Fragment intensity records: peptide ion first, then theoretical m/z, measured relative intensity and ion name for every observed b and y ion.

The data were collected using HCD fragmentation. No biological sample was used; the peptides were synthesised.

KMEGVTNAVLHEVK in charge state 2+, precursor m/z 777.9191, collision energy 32
m/z 147.113 y 359 label y1;
m/z 246.181 y 308 label y2;
m/z 260.143 y 256 label b2;
m/z 375.224 y 282 label y3;
m/z 389.185 y 384 label b3;
m/z 446.207 y 77 label b4;
m/z 512.283 y 615 label y4;
m/z 545.275 y 308 label b5;
m/z 590.811 y 589 label b11^2;
m/z 625.367 y 436 label y5;
m/z 646.323 y 154 label b6;
m/z 648.351 y 102 label y12^2;
m/z 655.332 y 999 label b12^2;
m/z 704.866 y 384 label b13^2;
m/z 713.872 y 282 label y13^2;
m/z 724.435 y 205 label y6;
m/z 760.366 y 128 label b7;
m/z 795.472 y 128 label y7;
m/z 831.403 y 77 label b8;
m/z 909.515 y 179 label y8;
m/z 930.471 y 282 label b9;
m/z 1010.563 y 615 label y9;
m/z 1043.555 y 512 label b10;
m/z 1109.631 y 77 label y10;
m/z 1166.653 y 461 label y11;
m/z 1180.614 y 179 label b11;
m/z 1295.695 y 666 label y12;
m/z 1309.657 y 179 label b12;
m/z 1426.736 y 308 label y13

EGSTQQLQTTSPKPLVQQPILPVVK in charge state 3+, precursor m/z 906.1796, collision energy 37
m/z 147.113 y 140 label y1;
m/z 187.071 y 70 label b2;
m/z 246.181 y 360 label y2;
m/z 274.103 y 70 label b3;
m/z 345.250 y 50 label y3;
m/z 375.151 y 20 label b4;
m/z 442.302 y 999 label y4;
m/z 503.210 y 40 label b5;
m/z 555.386 y 210 label y5;
m/z 631.268 y 30 label b6;
m/z 665.926 y 40 label y12^2;
m/z 744.352 y 30 label b7;
m/z 765.523 y 400 label y7;
m/z 778.500 y 30 label y14^2;
m/z 893.582 y 50 label y8;
m/z 923.064 y 40 label y17^2;
m/z 987.093 y 30 label y18^2;
m/z 1021.640 y 60 label y9;
m/z 1043.635 y 50 label y19^2;
m/z 1120.709 y 60 label y10;
m/z 1330.846 y 210 label y12;
m/z 1555.993 y 40 label y14

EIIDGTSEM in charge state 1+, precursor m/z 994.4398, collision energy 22
m/z 243.134 y 140 label b2;
m/z 279.101 y 70 label y2;
m/z 356.218 y 80 label b3;
m/z 366.133 y 90 label y3;
m/z 467.181 y 130 label y4;
m/z 471.245 y 210 label b4;
m/z 524.202 y 270 label y5;
m/z 528.266 y 190 label b5;
m/z 629.314 y 849 label b6;
m/z 639.229 y 999 label y6;
m/z 716.346 y 330 label b7;
m/z 752.313 y 829 label y7;
m/z 845.389 y 839 label b8;
m/z 865.397 y 30 label y8

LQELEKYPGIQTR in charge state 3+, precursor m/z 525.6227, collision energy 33
m/z 175.119 y 40 label y1;
m/z 242.150 y 230 label b2;
m/z 276.167 y 30 label y2;
m/z 336.195 y 260 label y6^2;
m/z 371.193 y 70 label b3;
m/z 404.225 y 100 label y3;
m/z 417.727 y 30 label y7^2;
m/z 481.775 y 60 label y8^2;
m/z 484.277 y 20 label b4;
m/z 517.309 y 50 label y4;
m/z 546.296 y 40 label y9^2;
m/z 574.331 y 180 label y5;
m/z 602.838 y 50 label y10^2;
m/z 613.319 y 20 label b5;
m/z 667.359 y 190 label y11^2;
m/z 671.383 y 999 label y6;
m/z 731.388 y 50 label y12^2;
m/z 834.447 y 280 label y7;
m/z 904.477 y 20 label b7;
m/z 962.542 y 80 label y8;
m/z 1091.584 y 40 label y9

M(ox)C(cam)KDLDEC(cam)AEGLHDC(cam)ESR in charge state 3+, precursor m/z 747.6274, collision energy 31
m/z 175.119 y 100 label y1;
m/z 262.151 y 549 label y2;
m/z 308.073 y 330 label b2;
m/z 391.194 y 30 label y3;
m/z 402.159 y 789 label y6^2;
m/z 436.168 y 50 label b3;
m/z 454.678 y 40 label b7^2;
m/z 458.701 y 50 label y7^2;
m/z 487.211 y 519 label y8^2;
m/z 534.693 y 130 label b8^2;
m/z 551.224 y 410 label y4;
m/z 551.733 y 200 label y9^2;
m/z 570.212 y 50 label b9^2;
m/z 587.251 y 130 label y10^2;
m/z 634.733 y 60 label b10^2;
m/z 663.244 y 60 label b11^2;
m/z 664.279 y 120 label b5;
m/z 666.251 y 589 label y5;
m/z 667.267 y 370 label y11^2;
m/z 731.788 y 430 label y12^2;
m/z 779.306 y 190 label b6;
m/z 788.315 y 40 label b13^2;
m/z 789.301 y 460 label y13^2;
m/z 803.310 y 999 label y6;
m/z 845.829 y 430 label b14^2;
m/z 903.357 y 799 label y15^2;
m/z 908.349 y 140 label b7;
m/z 916.394 y 160 label y7;
m/z 967.404 y 559 label y16^2;
m/z 973.416 y 649 label y8;
m/z 990.366 y 60 label b16^2;
m/z 1047.420 y 50 label y17^2;
m/z 1102.458 y 330 label y9;
m/z 1173.495 y 150 label y10;
m/z 1268.459 y 40 label b10

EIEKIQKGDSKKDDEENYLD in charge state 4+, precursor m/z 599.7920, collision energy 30
m/z 134.045 y 418 label y1;
m/z 243.134 y 122 label b2;
m/z 247.129 y 265 label y2;
m/z 372.177 y 31 label b3;
m/z 521.282 y 71 label b9^2;
m/z 624.978 y 71 label b16^3;
m/z 628.846 y 31 label b11^2;
m/z 662.992 y 999 label b17^3;
m/z 717.346 y 938 label b18^3;
m/z 718.678 y 51 label y18^3;
m/z 807.920 y 112 label b14^2;
m/z 936.963 y 61 label b16^2;
m/z 993.984 y 194 label b17^2;
m/z 1075.516 y 61 label b18^2

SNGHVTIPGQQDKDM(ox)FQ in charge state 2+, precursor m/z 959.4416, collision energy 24
m/z 147.076 y 140 label y1;
m/z 294.145 y 100 label y2;
m/z 396.163 y 130 label b4;
m/z 495.231 y 250 label b5;
m/z 596.279 y 160 label b6;
m/z 684.302 y 90 label y5;
m/z 709.363 y 659 label b7;
m/z 812.873 y 110 label b15^2;
m/z 858.904 y 60 label y15^2;
m/z 886.407 y 390 label b16^2;
m/z 1209.521 y 999 label y10;
m/z 1322.604 y 90 label y11;
m/z 1423.652 y 150 label y12